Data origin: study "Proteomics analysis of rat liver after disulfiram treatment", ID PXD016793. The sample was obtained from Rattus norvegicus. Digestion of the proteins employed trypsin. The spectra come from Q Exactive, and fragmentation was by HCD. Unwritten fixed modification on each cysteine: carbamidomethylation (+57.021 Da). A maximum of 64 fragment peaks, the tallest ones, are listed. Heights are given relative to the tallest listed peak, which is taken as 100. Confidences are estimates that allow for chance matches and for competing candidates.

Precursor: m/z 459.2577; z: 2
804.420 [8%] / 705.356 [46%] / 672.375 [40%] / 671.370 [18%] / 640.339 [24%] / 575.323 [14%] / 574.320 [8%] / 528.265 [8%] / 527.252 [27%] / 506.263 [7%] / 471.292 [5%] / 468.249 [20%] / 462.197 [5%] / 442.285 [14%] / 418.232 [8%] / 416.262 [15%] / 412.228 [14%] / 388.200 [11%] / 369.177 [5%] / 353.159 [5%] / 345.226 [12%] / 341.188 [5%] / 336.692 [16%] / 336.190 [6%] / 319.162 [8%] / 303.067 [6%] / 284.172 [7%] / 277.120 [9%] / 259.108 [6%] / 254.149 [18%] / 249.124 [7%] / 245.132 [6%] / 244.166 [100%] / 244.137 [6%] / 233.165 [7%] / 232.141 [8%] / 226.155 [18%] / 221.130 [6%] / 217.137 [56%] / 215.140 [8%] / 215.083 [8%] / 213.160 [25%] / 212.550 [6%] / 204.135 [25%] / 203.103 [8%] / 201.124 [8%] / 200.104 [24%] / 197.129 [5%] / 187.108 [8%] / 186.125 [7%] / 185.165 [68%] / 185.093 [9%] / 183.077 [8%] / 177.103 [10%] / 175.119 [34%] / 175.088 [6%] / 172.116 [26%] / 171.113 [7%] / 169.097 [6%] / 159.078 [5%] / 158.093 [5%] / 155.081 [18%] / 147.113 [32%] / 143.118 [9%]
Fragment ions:
147.113,y1
244.166,y2
506.263,y4
705.356,y6
804.420,y7
213.160,b2
226.155,y2-H2O
185.165,a2
462.197,int AQFD
Plausible peptides:
* LVAQFDPK - 98%
Modifications: none
Theoretical neutral mass: 916.5018 Da
Explained intensity: 31%
Cleavages seen: 5 of 7